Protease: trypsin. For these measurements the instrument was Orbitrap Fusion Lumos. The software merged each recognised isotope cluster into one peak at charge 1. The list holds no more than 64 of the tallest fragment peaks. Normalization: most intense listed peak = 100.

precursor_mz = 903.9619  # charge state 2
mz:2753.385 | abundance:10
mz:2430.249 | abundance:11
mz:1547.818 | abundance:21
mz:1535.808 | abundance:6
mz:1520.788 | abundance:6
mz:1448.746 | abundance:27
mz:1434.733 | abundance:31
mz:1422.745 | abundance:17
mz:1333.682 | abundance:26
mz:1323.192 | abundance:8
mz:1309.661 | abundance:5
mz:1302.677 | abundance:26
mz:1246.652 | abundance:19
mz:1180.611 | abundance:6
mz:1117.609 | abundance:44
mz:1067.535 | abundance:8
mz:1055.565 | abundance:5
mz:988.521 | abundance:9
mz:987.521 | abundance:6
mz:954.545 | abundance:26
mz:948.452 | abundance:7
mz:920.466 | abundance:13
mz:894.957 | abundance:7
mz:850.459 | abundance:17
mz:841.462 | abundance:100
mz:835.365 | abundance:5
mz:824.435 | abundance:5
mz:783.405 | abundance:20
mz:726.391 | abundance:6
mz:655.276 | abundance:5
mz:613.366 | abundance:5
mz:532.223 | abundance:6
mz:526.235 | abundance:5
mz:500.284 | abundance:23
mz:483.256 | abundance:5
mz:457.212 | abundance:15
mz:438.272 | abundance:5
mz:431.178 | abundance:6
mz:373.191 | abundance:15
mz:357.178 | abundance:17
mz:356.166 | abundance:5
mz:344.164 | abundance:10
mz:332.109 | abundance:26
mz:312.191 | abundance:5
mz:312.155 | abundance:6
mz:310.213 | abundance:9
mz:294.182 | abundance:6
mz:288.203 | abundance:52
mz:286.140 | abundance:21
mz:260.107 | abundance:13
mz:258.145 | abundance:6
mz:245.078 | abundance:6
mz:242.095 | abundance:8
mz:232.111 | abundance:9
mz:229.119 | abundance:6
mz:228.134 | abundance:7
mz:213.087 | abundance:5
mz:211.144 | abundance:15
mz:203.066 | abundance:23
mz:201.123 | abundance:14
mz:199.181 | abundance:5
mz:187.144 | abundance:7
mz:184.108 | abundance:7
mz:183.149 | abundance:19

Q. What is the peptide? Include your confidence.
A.
* QMLTSEYLPMIPDIR (near certain)

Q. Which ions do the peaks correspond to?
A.
y7	841.462
y2	288.203
y9	1117.609
y12	1434.733
y8	954.545
y11	1333.682
y4	500.284
y13	1547.818
y10	1246.652
internal-LP-CO	183.149
b3	373.191
b4-NH3	457.212
internal-LP	211.144
internal-DI-CO	201.123
b2	260.107
a2	232.111
b2-H2O	242.095
p-H2O^2+	894.957
b8-H2O	948.452
internal-DI	229.119
y6-H2O	726.391
y5	613.366
y7-NH3	824.435
internal-PD	213.087
y4-NH3	483.256
b3-NH3	356.166
b7-H2O	835.365

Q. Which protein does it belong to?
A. DNA mismatch repair protein MSH2 (MSH2, P25847), residues 386 to 400.